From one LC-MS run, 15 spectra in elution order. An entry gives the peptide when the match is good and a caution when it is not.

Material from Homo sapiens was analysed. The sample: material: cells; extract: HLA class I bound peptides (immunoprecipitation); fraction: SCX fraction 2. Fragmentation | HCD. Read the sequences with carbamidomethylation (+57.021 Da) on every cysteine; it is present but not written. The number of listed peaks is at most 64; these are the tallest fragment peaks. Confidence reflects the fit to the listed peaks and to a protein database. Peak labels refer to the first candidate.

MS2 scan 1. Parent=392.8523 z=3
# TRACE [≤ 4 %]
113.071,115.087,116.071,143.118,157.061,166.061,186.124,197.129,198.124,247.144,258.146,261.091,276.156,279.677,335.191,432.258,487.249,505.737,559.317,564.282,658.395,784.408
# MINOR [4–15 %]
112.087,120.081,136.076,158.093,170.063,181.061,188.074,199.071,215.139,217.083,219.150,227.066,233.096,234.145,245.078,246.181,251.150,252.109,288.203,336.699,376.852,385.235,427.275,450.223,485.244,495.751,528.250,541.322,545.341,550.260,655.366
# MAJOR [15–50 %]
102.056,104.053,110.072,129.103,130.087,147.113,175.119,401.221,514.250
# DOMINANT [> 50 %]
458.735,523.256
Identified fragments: 175.119 y1 +R; 288.203 y2 +L; 279.677 y4++ +NR; 336.699 y5++ +N; 401.221 y6++ +E; 458.735 y7++ +D; 523.256 y8++ +E; 261.091 b2 +ME; 158.093 y1-NH3; 427.275 y3-NH3; 541.322 y4-NH3; 655.366 y5-NH3; 784.408 y6-NH3; 450.223 y7-NH3++; 514.250 y8-H2O++; 233.096 a2; 217.083 internal ED-CO; 227.066 internal ED-H2O; 245.078 internal ED; 102.056 imm E; 104.053 imm M; 112.087 imm R-NH3
Proposed sequence: MEDENNRLR
Confidence: very strong

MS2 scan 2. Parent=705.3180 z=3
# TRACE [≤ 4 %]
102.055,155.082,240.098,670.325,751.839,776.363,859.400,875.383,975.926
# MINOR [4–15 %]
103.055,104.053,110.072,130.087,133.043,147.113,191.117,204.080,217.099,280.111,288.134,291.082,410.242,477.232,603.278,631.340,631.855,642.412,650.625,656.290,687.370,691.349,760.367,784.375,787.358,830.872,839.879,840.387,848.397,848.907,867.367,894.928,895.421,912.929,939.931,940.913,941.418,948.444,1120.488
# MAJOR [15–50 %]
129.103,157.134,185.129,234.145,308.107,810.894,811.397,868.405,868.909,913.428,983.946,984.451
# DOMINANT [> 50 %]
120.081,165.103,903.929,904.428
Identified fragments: 147.113 y1 +K; 234.145 y2 +S; 477.232 y5 +GAD; 687.370 y7 +PI; 760.367 y13++; 810.894 y14++ +T; 868.405 y15++ +N(deam); 903.929 y16++ +A; 983.946 y17++ +C; 308.107 b2 +FC; 940.913 b16++; 129.103 y1-H2O; 130.087 y1-NH3; 859.400 y15-H2O++; 894.928 y16-H2O++; 895.421 y16-NH3++; 280.111 a2; 102.055 imm E; 120.081 imm F; 133.043 imm C(cam); 811.397 y14++ isotope; 868.909 y15++ isotope; 904.428 y16++ isotope; 941.418 b16++ isotope; 984.451 y17++ isotope
Proposed sequence: FCAN(deam)TCVECRKPIGADSK
Confidence: very strong

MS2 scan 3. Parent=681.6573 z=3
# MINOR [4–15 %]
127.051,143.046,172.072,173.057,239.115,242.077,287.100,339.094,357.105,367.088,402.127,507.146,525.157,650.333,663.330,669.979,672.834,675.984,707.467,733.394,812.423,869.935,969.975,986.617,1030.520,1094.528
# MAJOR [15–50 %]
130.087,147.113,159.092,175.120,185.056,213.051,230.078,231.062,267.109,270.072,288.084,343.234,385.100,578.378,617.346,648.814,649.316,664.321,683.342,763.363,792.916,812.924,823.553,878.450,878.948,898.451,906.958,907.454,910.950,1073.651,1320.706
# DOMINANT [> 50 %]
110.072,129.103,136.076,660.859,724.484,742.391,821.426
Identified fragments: 147.113 y1 +K; 343.234 y3 +PV; 724.484 y6 +PRK; 823.553 y7 +V; 986.617 y8 +Y; 1073.651 y9 +S; 617.346 y10++ +C; 1320.706 y11 +S; 660.859 y11++; 742.391 y12++ +Y; 792.916 y13++ +T; 821.426 y14++ +G; 878.948 y15++ +N(deam); 907.454 y16++ +G; 230.078 b2 +DN; 287.100 b3 +G; 402.127 b4 +N(deam); 129.103 y1-H2O; 130.087 y1-NH3; 812.423 y14-H2O++; 869.935 y15-H2O++; 898.451 y16-H2O++; 213.051 b2-NH3; 270.072 b3-NH3; 385.100 b4-NH3; 675.984 parent-NH3+++; 172.072 internal NG; 173.057 internal GN(deam); 578.378 internal PRKPV; 136.076 imm Y; 812.924 y14-H2O++ isotope
Proposed sequence: DNGN(deam)GTYSCSYVPRKPVK
Confidence: weak
Also possible: DN(deam)GNGTYSCSYVPRKPVK (weak)

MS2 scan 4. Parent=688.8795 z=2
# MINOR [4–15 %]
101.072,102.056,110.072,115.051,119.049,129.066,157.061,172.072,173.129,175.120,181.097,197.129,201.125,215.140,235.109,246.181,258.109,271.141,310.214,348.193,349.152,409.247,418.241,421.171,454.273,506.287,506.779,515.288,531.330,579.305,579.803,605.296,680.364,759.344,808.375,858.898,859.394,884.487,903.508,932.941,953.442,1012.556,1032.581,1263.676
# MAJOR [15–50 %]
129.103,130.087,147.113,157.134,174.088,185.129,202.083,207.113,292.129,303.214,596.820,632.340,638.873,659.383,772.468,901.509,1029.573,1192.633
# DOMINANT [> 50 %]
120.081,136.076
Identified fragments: 147.113 y1 +K; 303.214 y2 +R; 418.241 y3 +D; 531.330 y4 +I; 659.383 y5 +Q; 772.468 y6 +L; 901.509 y7 +E; 1029.573 y8 +Q; 515.288 y8++; 1192.633 y9 +Y; 596.820 y9++; 1263.676 y10 +A; 632.340 y10++; 185.129 b2 +LA; 348.193 b3 +Y; 605.296 b5 +QE; 129.103 y1-H2O; 130.087 y1-NH3; 884.487 y7-NH3; 1012.556 y8-NH3; 506.287 y8-H2O++; 506.779 y8-NH3++; 157.134 a2; 680.364 parent-NH3++; 207.113 internal AY-CO; 235.109 internal AY; 258.109 internal QE; 292.129 internal YQ; 421.171 internal YQE; 101.072 imm Q; 102.056 imm E; 136.076 imm Y
Proposed sequence: LAYQELQIDRK
Confidence: very strong

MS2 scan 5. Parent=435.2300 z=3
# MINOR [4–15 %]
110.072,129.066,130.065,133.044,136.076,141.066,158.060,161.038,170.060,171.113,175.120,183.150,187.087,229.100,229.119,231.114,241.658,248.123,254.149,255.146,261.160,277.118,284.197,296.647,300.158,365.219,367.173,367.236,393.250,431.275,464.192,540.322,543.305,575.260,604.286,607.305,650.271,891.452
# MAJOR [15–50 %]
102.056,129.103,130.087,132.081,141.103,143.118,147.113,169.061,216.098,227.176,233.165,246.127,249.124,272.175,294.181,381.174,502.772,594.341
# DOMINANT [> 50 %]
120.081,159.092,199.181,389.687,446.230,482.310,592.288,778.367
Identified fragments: 147.113 y1 +K; 592.288 y4 +CQ(deam)R; 296.647 y4++; 778.367 y5 +W; 389.687 y5++; 891.452 y6 +L; 446.230 y6++; 502.772 y7++ +L; 300.158 b3 +EGL; 129.103 y1-H2O; 130.087 y1-NH3; 575.260 y4-NH3; 381.174 y5-NH3++; 169.061 b2-H2O; 102.056 a1; 284.197 internal GLL; 133.044 imm C(cam); 159.092 imm W
Proposed sequence: EGLLLWCQ(deam)RK
Confidence: very strong

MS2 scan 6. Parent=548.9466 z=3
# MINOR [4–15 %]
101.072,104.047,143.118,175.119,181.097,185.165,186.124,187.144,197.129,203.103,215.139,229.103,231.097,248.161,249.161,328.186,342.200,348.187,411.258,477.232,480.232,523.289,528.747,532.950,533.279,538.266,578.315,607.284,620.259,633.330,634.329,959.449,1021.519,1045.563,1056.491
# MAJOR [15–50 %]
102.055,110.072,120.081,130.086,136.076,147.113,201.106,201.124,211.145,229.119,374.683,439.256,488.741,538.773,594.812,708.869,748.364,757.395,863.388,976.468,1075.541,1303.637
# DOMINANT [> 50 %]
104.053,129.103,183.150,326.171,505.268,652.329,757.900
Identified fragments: 147.113 y1 +K; 348.187 y4 +GGS; 477.232 y5 +E; 633.330 y6 +R; 748.364 y7 +D; 374.683 y7++; 863.388 y8 +D; 976.468 y9 +I; 488.741 y9++; 1075.541 y10 +V; 538.266 y10++; 594.812 y11++ +L; 1303.637 y12 +D; 652.329 y12++; 708.869 y13++ +I; 757.395 y14++ +P; 505.268 y14+++; 229.103 b2 +MP; 129.103 y1-H2O; 130.086 y1-NH3; 959.449 y9-NH3; 480.232 y9-NH3++; 201.106 a2; 183.150 internal PI-CO; 201.124 internal ID-CO; 211.145 internal PI; 229.119 internal ID; 326.171 internal PID; 328.186 internal DLV; 342.200 internal IDL; 439.256 internal PIDL; 102.055 imm E; 104.053 imm M; 757.900 y14++ isotope
Proposed sequence: MPIDLVIDDREGGSK
Confidence: very strong

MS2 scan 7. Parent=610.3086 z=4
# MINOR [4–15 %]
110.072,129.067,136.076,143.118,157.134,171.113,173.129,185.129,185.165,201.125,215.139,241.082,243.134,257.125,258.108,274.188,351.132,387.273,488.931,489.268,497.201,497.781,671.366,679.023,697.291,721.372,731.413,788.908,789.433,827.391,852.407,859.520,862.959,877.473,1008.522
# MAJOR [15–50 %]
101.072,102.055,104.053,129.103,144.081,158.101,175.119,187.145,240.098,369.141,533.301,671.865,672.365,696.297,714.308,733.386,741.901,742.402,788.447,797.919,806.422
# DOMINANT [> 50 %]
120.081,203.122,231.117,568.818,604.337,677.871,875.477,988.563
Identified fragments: 175.119 y1 +R; 497.781 y9++; 533.301 y10++ +A; 568.818 y11++ +A; 604.337 y12++ +A; 677.871 y13++ +F; 741.901 y14++ +Q; 806.422 y15++ +E; 862.959 y16++ +L; 714.308 b6; 827.391 b7 +L; 489.268 y9-NH3++; 733.386 y14-NH3++; 241.082 b2-H2O; 369.141 b3-H2O; 497.201 b4-H2O; 696.297 b6-H2O; 102.055 a1; 157.134 internal AL-CO; 185.129 internal AL; 215.139 internal LE-CO; 240.098 internal EQ-H2O; 243.134 internal LE; 257.125 internal QQ; 258.108 internal EQ; 101.072 imm Q; 110.072 imm H; 120.081 imm F; 742.402 y14++ isotope
Proposed sequence: EEQQQALEQFAAAAAHSTPVRR
Confidence: strong

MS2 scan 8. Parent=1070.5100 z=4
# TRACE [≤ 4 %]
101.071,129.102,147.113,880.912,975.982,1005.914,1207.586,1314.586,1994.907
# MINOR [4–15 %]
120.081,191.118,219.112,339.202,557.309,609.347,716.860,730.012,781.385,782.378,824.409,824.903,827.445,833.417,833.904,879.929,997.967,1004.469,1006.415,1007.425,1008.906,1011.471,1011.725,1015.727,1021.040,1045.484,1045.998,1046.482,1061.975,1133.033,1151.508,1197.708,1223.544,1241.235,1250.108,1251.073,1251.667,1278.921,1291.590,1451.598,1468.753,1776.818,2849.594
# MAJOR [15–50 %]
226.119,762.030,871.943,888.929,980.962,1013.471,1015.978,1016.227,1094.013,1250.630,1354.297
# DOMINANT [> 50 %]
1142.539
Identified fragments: 147.113 y1 +K; 1291.590 y11; 1451.598 y12 +C; 1045.484 y18++; 1094.013 y19++ +P; 1142.539 y20++ +P; 762.030 y20+++; 1250.108 y22++ +SQ; 1314.586 y23++ +E; 1241.235 y35+++; 1278.921 y36+++ +L; 1015.727 y38++++ +PQ; 219.112 b2 +AF; 557.309 b5 +PQL; 827.445 b8 +GGR; 997.967 b20++; 129.102 y1-H2O; 716.860 b15-H2O++; 191.118 a2; 339.202 internal PQL; 609.347 internal PQLGGR; 101.071 imm Q; 120.081 imm F; 1015.978 y38++++ isotope; 1016.227 y38++++ 2nd isotope
Proposed sequence: AFPQLGGRPGPEGEGSLESQPPPLQTQACPESSCLREGEK picked at isotope +1
Confidence: strong

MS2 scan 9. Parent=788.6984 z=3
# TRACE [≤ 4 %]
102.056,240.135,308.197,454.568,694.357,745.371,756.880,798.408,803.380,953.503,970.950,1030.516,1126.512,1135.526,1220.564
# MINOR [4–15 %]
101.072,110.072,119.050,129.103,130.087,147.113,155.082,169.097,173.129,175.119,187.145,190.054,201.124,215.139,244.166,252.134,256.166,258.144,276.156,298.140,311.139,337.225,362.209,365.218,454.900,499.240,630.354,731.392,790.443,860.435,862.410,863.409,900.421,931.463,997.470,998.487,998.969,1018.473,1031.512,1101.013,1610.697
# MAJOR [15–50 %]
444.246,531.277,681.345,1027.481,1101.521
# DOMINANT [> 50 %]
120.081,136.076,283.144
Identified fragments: 147.113 y1 +K; 276.156 y2 +E; 444.246 y4 +PA; 531.277 y5 +S; 731.392 y7 +TV; 860.435 y8 +Q(deam); 998.969 y18++; 1027.481 y19++ +G; 1101.013 y20++ +F; 311.139 b2 +YF; 1126.512 b10; 129.103 y1-H2O; 130.087 y1-NH3; 258.144 y2-H2O; 1220.564 y11-H2O; 1018.473 y19-H2O++; 283.144 a2; 169.097 internal PA; 173.129 internal LS-CO; 201.124 internal LS; 298.140 internal PAE; 102.056 imm E; 120.081 imm F; 136.076 imm Y; 1101.521 y20++ isotope
Proposed sequence: YFGGTEDRLSCFAQ(deam)TVSPAEK
Confidence: very strong

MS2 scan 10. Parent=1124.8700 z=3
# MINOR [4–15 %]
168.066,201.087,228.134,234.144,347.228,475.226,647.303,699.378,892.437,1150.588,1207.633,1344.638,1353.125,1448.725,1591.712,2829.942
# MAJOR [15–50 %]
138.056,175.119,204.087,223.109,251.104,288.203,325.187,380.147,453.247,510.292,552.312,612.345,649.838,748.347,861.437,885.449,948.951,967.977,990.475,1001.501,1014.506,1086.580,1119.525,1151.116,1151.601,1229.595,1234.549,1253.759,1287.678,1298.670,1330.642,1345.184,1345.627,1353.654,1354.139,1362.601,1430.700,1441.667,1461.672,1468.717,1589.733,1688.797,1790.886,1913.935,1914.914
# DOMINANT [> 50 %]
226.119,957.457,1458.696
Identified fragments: 175.119 y1 +R; 288.203 y2 +L; 647.303 y5 +EDD; 748.347 y6 +T; 861.437 y7 +I; 990.475 y8 +E; 1119.525 y9 +E; 1234.549 y10 +D; 1362.601 y11 +Q; 1461.672 y12 +V; 1589.733 y13 +Q; 1688.797 y14 +V; 1913.935 y16 +PQ; 957.457 y16++; 612.345 b5; 699.378 b6 +S; 885.449 b7 +W; 1014.506 b8 +E; 1229.595 b10 +SQ; 1330.642 b11 +T; 1458.696 b12 +Q; 948.951 y16-NH3++; 1441.667 b12-NH3; 1354.139 b23-H2O++; 1430.700 a12; 226.119 internal QP; 228.134 internal NL; 325.187 internal PQV; 453.247 internal QPQV; 552.312 internal PQVQV
Proposed sequence: ERNLVSWESQTQPQVQVQDEEITEDDLR picked at isotope +1
Confidence: strong

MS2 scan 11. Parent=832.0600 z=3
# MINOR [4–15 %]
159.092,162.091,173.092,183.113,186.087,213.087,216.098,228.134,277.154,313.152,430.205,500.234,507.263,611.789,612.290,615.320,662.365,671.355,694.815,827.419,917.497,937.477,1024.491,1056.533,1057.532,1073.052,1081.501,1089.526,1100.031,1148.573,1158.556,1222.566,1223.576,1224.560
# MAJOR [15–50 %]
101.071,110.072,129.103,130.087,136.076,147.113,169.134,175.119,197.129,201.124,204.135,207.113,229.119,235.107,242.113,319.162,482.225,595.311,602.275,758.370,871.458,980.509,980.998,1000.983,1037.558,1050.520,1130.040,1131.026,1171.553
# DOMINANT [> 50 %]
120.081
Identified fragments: 147.113 y1 +K; 204.135 y2 +G; 319.162 y3 +D; 482.225 y4 +Y; 595.311 y5 +I; 758.370 y6 +Y; 871.458 y7 +I; 1056.533 y9 +GQ; 1171.553 y10 +D; 1081.501 y20++; 1130.040 y21++ +P; 235.107 b2 +FS; 129.103 y1-H2O; 130.087 y1-NH3; 207.113 a2; 101.071 imm Q; 120.081 imm F; 136.076 imm Y; 1057.532 y9 isotope
Proposed sequence: FSPDGNRFATASADGQIYIYDGK picked at isotope +1
Confidence: strong

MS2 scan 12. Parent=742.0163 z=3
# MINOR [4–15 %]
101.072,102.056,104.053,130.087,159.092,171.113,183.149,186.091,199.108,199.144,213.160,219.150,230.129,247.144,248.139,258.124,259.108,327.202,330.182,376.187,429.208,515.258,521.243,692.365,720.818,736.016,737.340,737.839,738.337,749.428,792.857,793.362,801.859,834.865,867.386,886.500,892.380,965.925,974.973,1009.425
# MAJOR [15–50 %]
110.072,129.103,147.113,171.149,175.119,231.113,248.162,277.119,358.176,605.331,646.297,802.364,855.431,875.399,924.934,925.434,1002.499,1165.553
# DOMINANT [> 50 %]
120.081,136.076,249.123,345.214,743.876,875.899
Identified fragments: 147.113 y1 +K; 248.162 y2 +T; 345.214 y3 +P; 605.331 y5 +PY; 692.365 y6 +S; 855.431 y7 +Y; 1002.499 y8 +F; 1165.553 y9 +Y; 737.340 y12++ +GNH; 801.859 y13++ +E; 875.399 y14++ +F; 924.934 y15++ +V; 277.119 b2 +Q(deam)F; 376.187 b3 +V; 129.103 y1-H2O; 130.087 y1-NH3; 327.202 y3-H2O; 792.857 y13-H2O++; 793.362 y13-NH3++; 259.108 b2-H2O; 358.176 b3-H2O; 521.243 b9-H2O++; 102.056 a1; 249.123 a2; 736.016 parent-H2O+++; 171.113 internal PT-CO; 171.149 internal VV-CO; 199.108 internal PT; 199.144 internal VV; 219.150 internal FV-CO; 247.144 internal FV; 110.072 imm H; 120.081 imm F; 136.076 imm Y; 737.839 y12++ isotope; 738.337 y12++ 2nd isotope; 802.364 y13++ isotope; 875.899 y14++ isotope; 925.434 y15++ isotope
Proposed sequence: Q(deam)FVVFEGNHYFYSPYPTK
Confidence: very strong

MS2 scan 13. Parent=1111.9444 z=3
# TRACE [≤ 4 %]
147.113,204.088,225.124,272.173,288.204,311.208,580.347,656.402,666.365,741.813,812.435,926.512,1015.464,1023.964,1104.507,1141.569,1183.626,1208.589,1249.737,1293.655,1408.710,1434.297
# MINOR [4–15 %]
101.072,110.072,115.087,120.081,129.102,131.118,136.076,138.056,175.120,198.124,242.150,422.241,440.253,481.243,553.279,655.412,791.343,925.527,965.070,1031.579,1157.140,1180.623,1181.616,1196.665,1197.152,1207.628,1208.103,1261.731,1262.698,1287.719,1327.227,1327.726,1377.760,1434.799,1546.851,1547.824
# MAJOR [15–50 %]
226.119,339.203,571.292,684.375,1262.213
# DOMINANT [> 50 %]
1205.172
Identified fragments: 147.113 y1 +K; 655.412 y6; 1205.172 y23++; 1327.227 y25++ +MI; 1377.760 y26++ +T; 1434.297 y27++ +I; 1546.851 y29++ +PQ; 242.150 b2 +LQ; 339.203 b3 +P; 580.347 b5 +QI; 812.435 b7 +TM; 925.527 b8 +I; 1197.152 b22++; 129.102 y1-H2O; 1196.665 y23-NH3++; 225.124 b2-NH3; 311.208 a3; 198.124 internal QP-CO; 226.119 internal QP; 440.253 internal PQIT; 481.243 internal PPSAQ; 571.292 internal PQITM; 684.375 internal PQITMI; 101.072 imm Q; 1327.726 y25++ isotope; 1434.799 y27++ isotope
Proposed sequence: LQPQITMIPPSAQPPRTQTPPLGQTPQLGLK
Confidence: strong

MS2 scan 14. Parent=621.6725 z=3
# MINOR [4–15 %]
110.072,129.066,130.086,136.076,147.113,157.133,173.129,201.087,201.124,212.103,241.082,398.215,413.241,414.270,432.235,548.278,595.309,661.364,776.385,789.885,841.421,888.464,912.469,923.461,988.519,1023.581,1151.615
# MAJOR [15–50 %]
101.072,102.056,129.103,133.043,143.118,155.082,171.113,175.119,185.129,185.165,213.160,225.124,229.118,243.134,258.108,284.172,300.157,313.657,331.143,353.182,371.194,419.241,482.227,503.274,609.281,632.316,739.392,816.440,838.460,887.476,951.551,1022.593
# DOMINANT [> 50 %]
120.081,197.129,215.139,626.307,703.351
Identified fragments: 147.113 y1 +K; 284.172 y2 +H; 398.215 y3 +N; 626.307 y5 +PM; 313.657 y5++; 739.392 y6 +L; 838.460 y7 +V; 951.551 y8 +I; 1022.593 y9 +A; 1151.615 y10 +E; 243.134 b2 +Q(deam)I; 371.194 b3 +Q; 841.421 b7; 912.469 b8 +A; 129.103 y1-H2O; 130.086 y1-NH3; 609.281 y5-NH3; 503.274 y9-NH3++; 225.124 b2-H2O; 353.182 b3-H2O; 482.227 b4-H2O; 595.309 b5-H2O; 102.056 a1; 215.139 a2; 157.133 internal AI-CO; 185.129 internal AI; 185.165 internal LV-CO; 201.087 internal EA; 201.124 internal VE-CO; 213.160 internal LV; 229.118 internal VE; 258.108 internal QE; 300.157 internal VEA; 413.241 internal LVEA; 101.072 imm Q; 110.072 imm H
Proposed sequence: Q(deam)IQELVEAIVLPMNHK
Confidence: very strong

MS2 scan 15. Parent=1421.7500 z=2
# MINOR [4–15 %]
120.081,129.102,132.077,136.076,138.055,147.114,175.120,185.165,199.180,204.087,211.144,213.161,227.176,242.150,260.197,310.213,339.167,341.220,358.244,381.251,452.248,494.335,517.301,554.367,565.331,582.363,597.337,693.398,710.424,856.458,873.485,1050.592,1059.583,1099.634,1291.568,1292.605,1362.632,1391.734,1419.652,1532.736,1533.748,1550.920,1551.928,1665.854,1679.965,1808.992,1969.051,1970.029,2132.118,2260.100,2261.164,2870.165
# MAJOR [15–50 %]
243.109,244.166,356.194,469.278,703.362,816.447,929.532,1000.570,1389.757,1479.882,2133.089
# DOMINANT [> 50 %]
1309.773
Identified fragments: 147.114 y1 +K; 260.197 y2 +L; 517.301 y4 +QE; 703.362 y6 +GE; 816.447 y7 +I; 929.532 y8 +I; 1000.570 y9 +A; 1099.634 y10 +V; 1309.773 y12 +PL; 1479.882 y14 +GI; 1550.920 y15 +A; 1679.965 y16 +E; 1808.992 y17 +E; 1969.051 y18 +C; 2132.118 y19 +Y; 227.176 b2 +LL; 341.220 b3 +N; 469.278 b4 +Q; 582.363 b5 +L; 710.424 b6 +Q; 873.485 b7 +Y; 1362.632 b11; 1419.652 b12 +G; 1532.736 b13 +I; 129.102 y1-H2O; 452.248 b4-NH3; 565.331 b5-NH3; 693.398 b6-NH3; 856.458 b7-NH3; 199.180 a2; 554.367 a5; 185.165 internal LV-CO; 211.144 internal IP; 213.161 internal LV; 242.150 internal QL; 243.109 internal NQ; 310.213 internal PLV; 356.194 internal LNQ; 381.251 internal GIPL; 494.335 internal PLVAI; 136.076 imm Y; 1533.748 b13 isotope; 1551.928 y15 isotope
Proposed sequence: LLNQLQYCEEAGIPLVAIIGEQELK picked at isotope +1
Confidence: strong